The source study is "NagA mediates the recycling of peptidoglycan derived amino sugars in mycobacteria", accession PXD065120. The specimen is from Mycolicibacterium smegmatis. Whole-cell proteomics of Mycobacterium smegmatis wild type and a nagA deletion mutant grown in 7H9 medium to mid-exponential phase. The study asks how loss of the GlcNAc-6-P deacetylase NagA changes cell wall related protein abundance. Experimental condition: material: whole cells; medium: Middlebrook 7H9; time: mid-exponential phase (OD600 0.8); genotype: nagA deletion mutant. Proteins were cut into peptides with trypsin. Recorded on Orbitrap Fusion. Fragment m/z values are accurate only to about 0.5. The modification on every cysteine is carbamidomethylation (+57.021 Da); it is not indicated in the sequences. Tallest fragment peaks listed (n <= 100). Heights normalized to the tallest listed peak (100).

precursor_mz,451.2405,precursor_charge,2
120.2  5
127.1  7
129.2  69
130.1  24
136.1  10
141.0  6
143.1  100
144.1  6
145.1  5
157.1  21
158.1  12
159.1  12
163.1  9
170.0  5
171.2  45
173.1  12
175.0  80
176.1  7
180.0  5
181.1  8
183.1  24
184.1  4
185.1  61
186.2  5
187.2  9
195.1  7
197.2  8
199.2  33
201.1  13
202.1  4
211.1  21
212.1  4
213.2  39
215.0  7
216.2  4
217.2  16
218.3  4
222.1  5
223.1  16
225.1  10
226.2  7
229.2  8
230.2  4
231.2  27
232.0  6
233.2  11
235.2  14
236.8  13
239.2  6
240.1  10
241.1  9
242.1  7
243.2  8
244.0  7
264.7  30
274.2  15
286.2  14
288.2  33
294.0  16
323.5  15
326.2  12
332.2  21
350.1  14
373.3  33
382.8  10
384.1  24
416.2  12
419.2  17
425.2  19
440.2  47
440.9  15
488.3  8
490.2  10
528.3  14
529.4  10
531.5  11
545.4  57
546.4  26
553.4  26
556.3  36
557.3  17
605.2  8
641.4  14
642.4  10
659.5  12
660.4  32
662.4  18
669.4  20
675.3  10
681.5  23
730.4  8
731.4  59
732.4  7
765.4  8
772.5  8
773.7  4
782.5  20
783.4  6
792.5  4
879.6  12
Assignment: GLADGDVVR
Match probability: 99%
Matched intensity: 28%; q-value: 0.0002; From protein: Biotin sulfoxide reductase bisC (Molybdopterin oxidoreductase) (bisC, I7G9A9); Protein's organism: Mycolicibacterium smegmatis; Order not fixed by the main ion series: G1-L2
Peak identities:
175.0: y1
274.2: y2
373.3: y3
488.3: y4
545.4: y5
660.4: y6
731.4: y7
171.2: b2
528.3: y5-17
143.1: a2
546.4: y5 isotope
732.4: y7 isotope